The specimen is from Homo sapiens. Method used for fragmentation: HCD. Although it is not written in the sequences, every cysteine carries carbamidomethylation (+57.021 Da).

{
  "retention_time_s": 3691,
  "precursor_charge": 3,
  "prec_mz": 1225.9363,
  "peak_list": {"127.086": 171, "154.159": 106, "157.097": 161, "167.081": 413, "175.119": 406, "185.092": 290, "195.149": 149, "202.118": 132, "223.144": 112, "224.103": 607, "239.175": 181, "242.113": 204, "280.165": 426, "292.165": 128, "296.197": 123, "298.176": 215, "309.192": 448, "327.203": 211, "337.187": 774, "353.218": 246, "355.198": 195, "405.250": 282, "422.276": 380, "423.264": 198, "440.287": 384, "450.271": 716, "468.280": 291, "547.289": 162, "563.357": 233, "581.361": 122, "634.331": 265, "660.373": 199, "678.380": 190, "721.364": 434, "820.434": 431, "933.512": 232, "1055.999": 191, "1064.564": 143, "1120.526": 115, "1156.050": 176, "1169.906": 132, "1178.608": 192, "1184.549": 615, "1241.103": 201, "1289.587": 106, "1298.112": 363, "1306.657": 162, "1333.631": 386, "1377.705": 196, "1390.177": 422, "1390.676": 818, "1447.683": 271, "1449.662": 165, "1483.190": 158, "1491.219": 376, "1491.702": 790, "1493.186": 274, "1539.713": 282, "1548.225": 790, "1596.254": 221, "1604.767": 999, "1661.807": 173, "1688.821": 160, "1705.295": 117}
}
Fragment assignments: 1120.53 y19(2+), 1156.05 y20(2+), 1184.55 y21(2+), 1241.10 y22(2+), 1298.11 y23(2+), 1333.63 y24(2+), 1390.18 y25(2+), 1447.68 y26(2+), 1491.22 y27(2+), 1548.23 y28(2+), 1604.77 y29(2+), 355.20 b4, 468.28 b5, 581.36 b6, 1289.59 y23-NH3(2+), 1539.71 y28-NH3(2+), 1596.25 y29-NH3(2+), 337.19 b4-H2O, 450.27 b5-H2O, 563.36 b6-H2O, 678.38 b7-NH3, 1064.56 b11-NH3, 1178.61 b12-NH3, 1390.68 y25(2+) isotope
Matches: {"IGPSILNSDLANLGAKCLQM(ox)LDSGADYLHLDVMD": 0.70, "IGPSILNSDLANLGAKCLQMLDSGADYLHLDVM(ox)D": 0.20}
The site of the modification is ambiguous.